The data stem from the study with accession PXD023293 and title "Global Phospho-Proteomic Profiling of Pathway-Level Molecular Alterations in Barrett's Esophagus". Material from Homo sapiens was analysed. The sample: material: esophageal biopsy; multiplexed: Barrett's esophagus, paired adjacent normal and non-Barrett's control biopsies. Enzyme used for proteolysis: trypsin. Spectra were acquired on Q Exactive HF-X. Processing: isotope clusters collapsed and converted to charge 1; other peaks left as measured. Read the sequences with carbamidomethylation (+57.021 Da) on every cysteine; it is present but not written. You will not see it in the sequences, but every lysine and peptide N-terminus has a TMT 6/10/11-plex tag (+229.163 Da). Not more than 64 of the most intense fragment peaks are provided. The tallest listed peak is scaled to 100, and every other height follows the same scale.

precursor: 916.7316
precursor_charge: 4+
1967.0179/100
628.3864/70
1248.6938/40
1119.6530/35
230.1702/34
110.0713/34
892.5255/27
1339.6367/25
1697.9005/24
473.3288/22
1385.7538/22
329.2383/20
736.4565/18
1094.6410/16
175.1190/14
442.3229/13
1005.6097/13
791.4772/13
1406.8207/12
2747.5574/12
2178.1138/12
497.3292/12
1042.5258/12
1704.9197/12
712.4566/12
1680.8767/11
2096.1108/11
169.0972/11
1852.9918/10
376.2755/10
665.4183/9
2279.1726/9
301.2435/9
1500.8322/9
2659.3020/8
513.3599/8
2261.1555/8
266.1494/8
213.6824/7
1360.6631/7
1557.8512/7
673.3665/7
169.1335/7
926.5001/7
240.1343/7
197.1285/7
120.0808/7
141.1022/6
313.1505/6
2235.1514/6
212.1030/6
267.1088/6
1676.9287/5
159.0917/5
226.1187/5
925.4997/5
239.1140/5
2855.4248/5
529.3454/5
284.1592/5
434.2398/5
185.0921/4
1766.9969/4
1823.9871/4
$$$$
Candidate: VLADPSDDTKGFFDPNTHENLTYVQLLR (very high)
Monoisotopic mass: 3662.8986 Da
Precursor mass error: -0.4 ppm
Backbone bonds with an ion: 19 of 27
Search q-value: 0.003
Protein match: Epiplakin (EPPK1, P58107)
Protein's organism: Homo sapiens
Order not shown by the fragments: P5-D8, T9-K10, P15-N16, Y23-V24, Q25-L27
Annotation: 110.0713 -> immonium H; 120.0808 -> immonium F; 175.1190 -> y1; 185.0921 -> int(PS); 212.1030 -> int(PN); 230.1702 -> tag ion; 239.1140 -> int(TH); 267.1088 -> int(HE); 301.2435 -> a1; 313.1505 -> int(PNT); 329.2383 -> b1; 442.3229 -> b2; 513.3599 -> b3; 529.3454 -> y4; 628.3864 -> b4; 791.4772 -> y6; 892.5255 -> y7; 926.5001 -> b13++; 1005.6097 -> y8; 1042.5258 -> b8; 1119.6530 -> y9; 1248.6938 -> y10; 1385.7538 -> y11; 1500.8322 -> b10; 1557.8512 -> b11; 1676.9287 -> a12; 1680.8767 -> y14-NH3; 1697.9005 -> y14; 1704.9197 -> b12; 1967.0179 -> b14; 2178.1138 -> b16; 2261.1555 -> b17-H2O; 2279.1726 -> b17; 2659.3020 -> b20; 2855.4248 -> b22-H2O